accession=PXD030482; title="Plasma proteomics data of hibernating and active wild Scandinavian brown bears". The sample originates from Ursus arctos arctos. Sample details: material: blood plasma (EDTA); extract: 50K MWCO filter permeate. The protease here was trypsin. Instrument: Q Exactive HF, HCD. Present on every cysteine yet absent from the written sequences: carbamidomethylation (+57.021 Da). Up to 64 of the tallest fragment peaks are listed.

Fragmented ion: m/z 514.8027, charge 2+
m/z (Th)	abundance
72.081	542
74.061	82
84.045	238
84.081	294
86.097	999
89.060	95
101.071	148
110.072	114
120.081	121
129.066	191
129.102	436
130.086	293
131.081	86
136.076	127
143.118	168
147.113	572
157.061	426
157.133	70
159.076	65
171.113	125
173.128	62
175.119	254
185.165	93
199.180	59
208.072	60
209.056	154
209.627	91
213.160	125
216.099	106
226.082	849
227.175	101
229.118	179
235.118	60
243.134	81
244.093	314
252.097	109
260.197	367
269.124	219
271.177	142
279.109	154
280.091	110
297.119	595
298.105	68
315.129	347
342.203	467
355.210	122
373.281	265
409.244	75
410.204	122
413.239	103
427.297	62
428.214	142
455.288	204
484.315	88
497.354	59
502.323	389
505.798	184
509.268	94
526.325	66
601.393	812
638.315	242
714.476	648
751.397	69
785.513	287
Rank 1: (fo)-QSALVELLK (prob. 0.55); else QS(fo)ALVELLK (prob. 0.35)
The fragments leave the site open.
Precursor neutral mass: 1027.591 Da
Peaks accounted for, assuming the first:
immonium V 72.081
immonium E-H2O 84.045
immonium K-NH3 84.081
immonium L/I 86.097
immonium Q 101.071
a(1) 129.066
y(1)-H2O 129.102
y(1)-NH3 130.086
int SA-CO 131.081
y(1) 147.113
b(1) 157.061
int SA 159.076
int LV-CO 185.165
int LL-CO 199.180
int LV 213.160
a(2) 216.099
b(2)-H2O 226.082
int LL 227.175
int VE 229.118
int EL 243.134
b(2) 244.093
y(2) 260.197
b(3)-H2O 297.119
b(3)-NH3 298.105
b(3) 315.129
int LVE 342.203
y(3) 373.281
b(4)-H2O 410.204
int ALVE 413.239
b(4) 428.214
int LVEL 455.288
y(4)-H2O 484.315
y(4) 502.323
parent-H2O++ 505.798
b(5)-H2O 509.268
y(5) 601.393
b(6)-H2O 638.315
y(6) 714.476
b(7)-H2O 751.397
y(7) 785.513